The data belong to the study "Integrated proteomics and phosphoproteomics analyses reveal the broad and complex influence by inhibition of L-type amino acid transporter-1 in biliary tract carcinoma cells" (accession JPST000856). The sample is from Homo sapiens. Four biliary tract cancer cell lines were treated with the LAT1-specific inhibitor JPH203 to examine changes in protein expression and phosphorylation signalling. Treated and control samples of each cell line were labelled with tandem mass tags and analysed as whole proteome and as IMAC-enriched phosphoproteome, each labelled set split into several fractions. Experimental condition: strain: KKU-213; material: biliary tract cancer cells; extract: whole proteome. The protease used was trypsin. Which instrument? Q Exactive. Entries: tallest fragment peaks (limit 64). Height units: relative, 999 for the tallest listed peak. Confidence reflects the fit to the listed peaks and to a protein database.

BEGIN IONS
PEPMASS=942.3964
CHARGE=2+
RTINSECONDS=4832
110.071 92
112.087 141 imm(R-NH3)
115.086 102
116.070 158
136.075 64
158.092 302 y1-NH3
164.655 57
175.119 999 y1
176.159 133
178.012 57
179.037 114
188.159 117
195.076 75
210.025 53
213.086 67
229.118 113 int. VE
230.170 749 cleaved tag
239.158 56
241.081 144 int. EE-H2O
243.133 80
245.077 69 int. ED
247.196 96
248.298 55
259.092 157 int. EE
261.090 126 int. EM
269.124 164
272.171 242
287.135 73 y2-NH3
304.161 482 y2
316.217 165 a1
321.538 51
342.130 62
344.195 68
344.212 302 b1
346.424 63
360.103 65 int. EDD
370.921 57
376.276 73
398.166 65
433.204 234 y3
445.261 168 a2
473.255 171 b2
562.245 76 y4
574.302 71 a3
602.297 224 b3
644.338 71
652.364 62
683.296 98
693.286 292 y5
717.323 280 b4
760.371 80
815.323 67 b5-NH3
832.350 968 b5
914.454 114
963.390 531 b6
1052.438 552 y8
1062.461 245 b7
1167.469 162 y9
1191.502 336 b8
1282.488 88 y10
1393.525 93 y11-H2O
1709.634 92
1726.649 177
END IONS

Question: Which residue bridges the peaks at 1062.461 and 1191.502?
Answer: Gap: 129.041 | Match: glutamate (E) | Residue mass: 129.043

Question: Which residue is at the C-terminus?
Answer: Arginine (R)

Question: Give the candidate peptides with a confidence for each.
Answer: [+229.1629]-NEEDDMVEMEEER
ID confidence: 99%

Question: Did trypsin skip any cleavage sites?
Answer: None present.

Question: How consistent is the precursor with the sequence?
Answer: Compared with the calculated m/z (942.3955), the error amounts to +1.0 ppm.

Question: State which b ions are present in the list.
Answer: b1, b2, b3, b4, b5, b6, b7 and b8.